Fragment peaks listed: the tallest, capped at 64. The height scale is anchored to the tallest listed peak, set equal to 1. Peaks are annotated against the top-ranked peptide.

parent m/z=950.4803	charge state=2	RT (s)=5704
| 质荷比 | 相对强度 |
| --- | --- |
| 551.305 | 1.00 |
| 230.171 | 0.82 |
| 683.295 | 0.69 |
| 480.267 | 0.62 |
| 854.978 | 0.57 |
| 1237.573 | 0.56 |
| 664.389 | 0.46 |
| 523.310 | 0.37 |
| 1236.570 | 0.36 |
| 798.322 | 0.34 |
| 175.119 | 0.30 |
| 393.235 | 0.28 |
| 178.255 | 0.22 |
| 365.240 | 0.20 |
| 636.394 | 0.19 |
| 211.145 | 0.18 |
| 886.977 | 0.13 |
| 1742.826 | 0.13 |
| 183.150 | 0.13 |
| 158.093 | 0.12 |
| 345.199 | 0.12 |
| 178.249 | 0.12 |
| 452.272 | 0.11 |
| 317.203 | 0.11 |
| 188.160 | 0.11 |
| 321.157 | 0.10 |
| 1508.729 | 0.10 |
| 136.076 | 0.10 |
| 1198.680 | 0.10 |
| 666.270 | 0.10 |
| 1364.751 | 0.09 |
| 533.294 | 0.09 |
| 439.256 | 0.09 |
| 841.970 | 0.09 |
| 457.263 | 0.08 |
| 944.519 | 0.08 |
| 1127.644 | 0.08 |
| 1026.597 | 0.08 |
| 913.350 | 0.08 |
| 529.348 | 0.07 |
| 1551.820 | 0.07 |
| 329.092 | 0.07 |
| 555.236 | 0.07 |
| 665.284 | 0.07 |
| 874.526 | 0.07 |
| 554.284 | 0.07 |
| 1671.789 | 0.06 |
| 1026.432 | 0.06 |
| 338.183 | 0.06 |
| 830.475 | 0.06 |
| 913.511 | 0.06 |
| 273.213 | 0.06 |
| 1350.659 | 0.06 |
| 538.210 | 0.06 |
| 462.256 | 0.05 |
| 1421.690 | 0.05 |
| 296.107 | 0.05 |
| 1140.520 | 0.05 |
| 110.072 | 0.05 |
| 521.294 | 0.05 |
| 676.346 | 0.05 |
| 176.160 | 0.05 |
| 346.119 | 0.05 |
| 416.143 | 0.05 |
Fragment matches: 136.076 is Y immonium, 158.093 is y1-NH3, 175.119 is y1, 183.150 is int IP-CO, 211.145 is int IP, 230.171 is whole tag, 321.157 is y2-NH3, 338.183 is y2, 346.119 is int QGC[Carbamidomethyl], 365.240 is a1, 393.235 is b1, 416.143 is int DDQG, 439.256 is int PLID, 452.272 is a2, 462.256 is b2-H2O, 480.267 is b2, 523.310 is a3, 533.294 is b3-H2O, 538.210 is y4-NH3, 551.305 is b3, 554.284 is int PLIDD, 555.236 is y4, 636.394 is a4, 664.389 is b4, 666.270 is y5-NH3, 683.295 is y5, 798.322 is y6, 874.526 is b6, 913.350 is y7, 1026.432 is y8, 1236.570 is y10
Ranking:
1. [TMT6plex]-YSAIPLIDDQGC[Carbamidomethyl]YR, 99%
Mods: a TMT 6/10/11-plex tag on the N-terminus and carbamidomethylation on C12
Chemical formula: C81[13C]4H131N20[15N]O26S
Precursor error: +3.2 ppm
Bonds covered: 11 of 13
Taxon: Desulfitobacterium hafniense

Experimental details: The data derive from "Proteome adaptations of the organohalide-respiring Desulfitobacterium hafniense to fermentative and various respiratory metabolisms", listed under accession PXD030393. Derived from Desulfitobacterium hafniense DCB-2. Sample conditions: strain: DCB-2; material: cells; extract: OFF-Gel peptide fraction; fraction: 01. Peptides were generated by digestion with trypsin. Fragment spectra were generated by HCD and measured on Orbitrap Fusion Lumos.